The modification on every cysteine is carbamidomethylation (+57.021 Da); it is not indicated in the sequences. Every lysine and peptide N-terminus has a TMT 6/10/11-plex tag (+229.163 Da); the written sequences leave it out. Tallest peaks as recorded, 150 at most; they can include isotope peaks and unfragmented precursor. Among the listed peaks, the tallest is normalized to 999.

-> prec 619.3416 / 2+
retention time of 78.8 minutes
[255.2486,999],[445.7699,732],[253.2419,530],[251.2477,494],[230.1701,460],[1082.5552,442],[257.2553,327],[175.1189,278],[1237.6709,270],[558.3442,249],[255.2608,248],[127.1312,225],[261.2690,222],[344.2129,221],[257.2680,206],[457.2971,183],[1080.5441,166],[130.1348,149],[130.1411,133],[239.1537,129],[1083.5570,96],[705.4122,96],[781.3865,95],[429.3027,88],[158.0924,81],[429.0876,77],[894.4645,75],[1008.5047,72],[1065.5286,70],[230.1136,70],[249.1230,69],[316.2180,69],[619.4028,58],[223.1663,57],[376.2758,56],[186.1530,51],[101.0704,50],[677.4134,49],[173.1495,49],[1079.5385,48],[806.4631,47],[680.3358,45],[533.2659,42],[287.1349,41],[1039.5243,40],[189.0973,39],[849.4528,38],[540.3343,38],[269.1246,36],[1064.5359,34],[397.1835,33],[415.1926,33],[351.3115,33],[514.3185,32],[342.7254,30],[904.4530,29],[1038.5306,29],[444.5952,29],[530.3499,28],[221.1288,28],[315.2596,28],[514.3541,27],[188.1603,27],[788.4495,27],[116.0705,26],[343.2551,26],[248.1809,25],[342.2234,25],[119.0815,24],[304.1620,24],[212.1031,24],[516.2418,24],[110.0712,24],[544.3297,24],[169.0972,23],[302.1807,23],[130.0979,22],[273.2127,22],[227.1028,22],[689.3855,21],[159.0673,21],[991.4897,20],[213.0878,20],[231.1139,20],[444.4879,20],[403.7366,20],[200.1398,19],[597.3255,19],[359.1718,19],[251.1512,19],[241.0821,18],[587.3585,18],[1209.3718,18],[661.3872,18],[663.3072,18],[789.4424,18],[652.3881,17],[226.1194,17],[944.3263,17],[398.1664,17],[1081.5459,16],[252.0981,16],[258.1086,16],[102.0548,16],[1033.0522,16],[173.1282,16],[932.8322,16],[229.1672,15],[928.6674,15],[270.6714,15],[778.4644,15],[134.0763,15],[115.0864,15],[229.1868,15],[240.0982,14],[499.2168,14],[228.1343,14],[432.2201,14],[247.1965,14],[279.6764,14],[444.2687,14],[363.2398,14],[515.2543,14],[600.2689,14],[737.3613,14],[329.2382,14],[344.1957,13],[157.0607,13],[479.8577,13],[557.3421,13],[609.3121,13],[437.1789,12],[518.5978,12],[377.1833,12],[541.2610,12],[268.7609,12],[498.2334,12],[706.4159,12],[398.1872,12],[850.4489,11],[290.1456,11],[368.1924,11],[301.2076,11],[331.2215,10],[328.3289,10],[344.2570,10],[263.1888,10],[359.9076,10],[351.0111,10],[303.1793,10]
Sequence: NITFTQER
How sure: 99%
Modifications: only the fixed ones | Error: +1.7 ppm | Share of listed intensity explained: 32% | Bond coverage: 7 of 7 | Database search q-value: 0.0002 | Protein match: Phenylalanine--tRNA ligase beta subunit (A0A3Q2EDM5) | Protein positions: 129-136 | Taxon: Cyprinodon variegatus
Peak identities: y1 at 175.1189, y2 at 304.1620, y3 at 432.2201, y4 at 533.2659, y5 at 680.3358, y6 at 781.3865, y7 at 894.4645, b1 at 344.2129, b2 at 457.2971, b3 at 558.3442, b4 at 705.4122, b5 at 806.4631, y1-NH3 at 158.0924, y2-NH3 at 287.1349, y3-NH3 at 415.1926, y4-H2O at 515.2543, y4-NH3 at 516.2418, y5-NH3 at 663.3072, b3-H2O at 540.3343, b5-H2O at 788.4495, a1 at 316.2180, a2 at 429.3027, a3 at 530.3499, a4 at 677.4134, a5 at 778.4644, precursor at 1237.6709, FTQ-H2O internal at 359.1718, FTQ internal at 377.1833, Imm-Q at 101.0704, Imm-E at 102.0548, whole tag at 230.1701, reporter at 127.1312, reporter at 130.1348, reporter at 130.1411, b4 13C at 706.4159

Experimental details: Source organism: Cyprinodon variegatus. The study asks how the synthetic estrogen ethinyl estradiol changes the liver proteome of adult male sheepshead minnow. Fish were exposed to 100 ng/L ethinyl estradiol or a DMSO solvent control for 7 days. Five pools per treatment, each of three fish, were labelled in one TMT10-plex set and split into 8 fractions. Liver proteins extracted in urea/thiourea/CHAPS by sonication, acetone precipitated, trypsin digested, TMT10-plex labelled, pooled, high-pH reversed-phase fractionated into 8 fractions; nanoLC (EASY-nLC) ESI-MS/MS on LTQ Orbitrap Elite. Recorded for this sample: run type: fraction series; material: liver; sex: male; TMT mix: 5 ethinyl estradiol 100 ng/L pools and 5 solvent control (DMSO) pools; time: 7 days exposure. The enzyme used for digestion was trypsin. Note that the instrument was LTQ Orbitrap Elite.